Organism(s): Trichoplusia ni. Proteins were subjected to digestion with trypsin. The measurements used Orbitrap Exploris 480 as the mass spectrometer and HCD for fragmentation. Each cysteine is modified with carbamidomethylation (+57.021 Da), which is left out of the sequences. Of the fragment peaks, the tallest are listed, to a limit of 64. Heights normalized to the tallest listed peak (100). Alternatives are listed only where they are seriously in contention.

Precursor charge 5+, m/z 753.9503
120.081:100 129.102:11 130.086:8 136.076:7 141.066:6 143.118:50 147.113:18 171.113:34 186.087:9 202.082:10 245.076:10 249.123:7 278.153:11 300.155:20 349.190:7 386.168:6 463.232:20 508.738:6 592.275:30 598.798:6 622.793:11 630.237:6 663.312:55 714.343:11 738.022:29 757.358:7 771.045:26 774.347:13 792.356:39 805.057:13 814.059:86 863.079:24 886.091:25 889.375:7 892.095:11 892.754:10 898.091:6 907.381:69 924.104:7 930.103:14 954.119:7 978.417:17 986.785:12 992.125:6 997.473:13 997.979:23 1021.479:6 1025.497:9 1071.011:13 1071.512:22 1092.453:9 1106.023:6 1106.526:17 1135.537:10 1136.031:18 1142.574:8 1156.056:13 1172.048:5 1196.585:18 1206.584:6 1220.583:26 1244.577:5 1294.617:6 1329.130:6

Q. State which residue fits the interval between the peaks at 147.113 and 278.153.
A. The residue matching the gap of 131.040 is methionine (M), residue mass 131.040.

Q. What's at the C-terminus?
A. Lysine, written K.

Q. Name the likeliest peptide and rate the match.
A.
- AVEFPMDRLHPHNGRGYAYVEFSNADEAENAMK [0.98]

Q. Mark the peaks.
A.
- Imm-F, 120.081
- y1-H2O, 129.102
- y1-NH3, 130.086
- Imm-Y, 136.076
- a2, 143.118
- y1, 147.113
- b2, 171.113
- internal-NA, 186.087
- internal-SN, 202.082
- internal-DE, 245.076
- y2, 278.153
- b3, 300.155
- y3, 349.190
- internal-AENA, 386.168
- y4, 463.232
- y5, 592.275
- b10^2, 598.798
- y6, 663.312
- b19^3, 738.022
- b20^3, 771.045
- y7-H2O, 774.347
- y7, 792.356
- b21^3, 814.059
- b22^3, 863.079
- y8-H2O, 889.375
- b23^3, 892.095
- y8, 907.381
- b24^3, 930.103
- y9, 978.417
- b26^3, 992.125
- y10, 1092.453
- b19^2, 1106.526
- b20^2, 1156.056
- b10, 1196.585
- b21^2, 1220.583
- b23-NH3^2, 1329.130

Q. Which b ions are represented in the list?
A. b2, b3, b10, b19, b20, b21, b22, b23, b24 and b26.

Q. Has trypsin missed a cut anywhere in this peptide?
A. The number of missed sites is 2: after R8 and R15.